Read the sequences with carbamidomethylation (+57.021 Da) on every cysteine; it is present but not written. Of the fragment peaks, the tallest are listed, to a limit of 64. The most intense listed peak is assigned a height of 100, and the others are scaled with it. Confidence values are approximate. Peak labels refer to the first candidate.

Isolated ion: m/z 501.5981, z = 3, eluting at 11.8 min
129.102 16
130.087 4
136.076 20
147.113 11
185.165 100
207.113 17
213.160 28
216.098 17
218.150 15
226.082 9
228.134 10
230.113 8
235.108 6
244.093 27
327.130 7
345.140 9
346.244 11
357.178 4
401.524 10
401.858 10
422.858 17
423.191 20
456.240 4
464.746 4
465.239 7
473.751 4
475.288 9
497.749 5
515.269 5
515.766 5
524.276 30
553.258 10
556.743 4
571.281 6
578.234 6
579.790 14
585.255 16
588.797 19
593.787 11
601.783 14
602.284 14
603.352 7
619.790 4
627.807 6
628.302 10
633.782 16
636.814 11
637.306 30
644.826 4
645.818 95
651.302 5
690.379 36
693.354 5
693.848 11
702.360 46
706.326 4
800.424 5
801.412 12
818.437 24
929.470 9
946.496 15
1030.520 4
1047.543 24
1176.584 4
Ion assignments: y1 +K 147.113; y2 +A 218.150; y3 +K 346.244; y4 +E 475.288; y5 +Q 603.352; y6 +S 690.379; y7 +Q 818.437; y8 +Q 946.496; y8^2 473.751; y9 +T 1047.543; y9^2 524.276; y10 +E 1176.584; y10^2 588.797; y11^2 +N 645.818; y12^2 +L 702.360; b2 +VL 213.160; b4 +NE 456.240; y1-H2O 129.102; y1-NH3 130.087; y7-H2O 800.424; y7-NH3 801.412; y8-NH3 929.470; y8-H2O^2 464.746; y8-NH3^2 465.239; y9-NH3 1030.520; y9-H2O^2 515.269; y9-NH3^2 515.766; y10-H2O^2 579.790; y11-H2O^2 636.814; y11-NH3^2 637.306; y12-H2O^2 693.354; y12-NH3^2 693.848; a2 185.165; internal-QS 216.098; internal-NE-H2O 226.082; internal-LN 228.134; internal-TQ 230.113; internal-NE 244.093; internal-NET-H2O 327.130; internal-NET 345.140; internal-LNE 357.178
Best candidate: VLNETQQSQEKAK (firm, 99%)
Mods: none; Formula: C62H107N19O24; Monoisotopic mass: 1501.7736 Da; Mass error: -0.8 ppm; Neutral mass: 1501.772 Da; Stretches of unproven order: none

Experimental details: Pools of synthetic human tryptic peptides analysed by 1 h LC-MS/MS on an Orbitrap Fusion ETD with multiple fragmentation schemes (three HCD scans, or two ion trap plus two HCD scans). Sample details: run type: standard. Frag. method: HCD. The peptides are synthetic standards.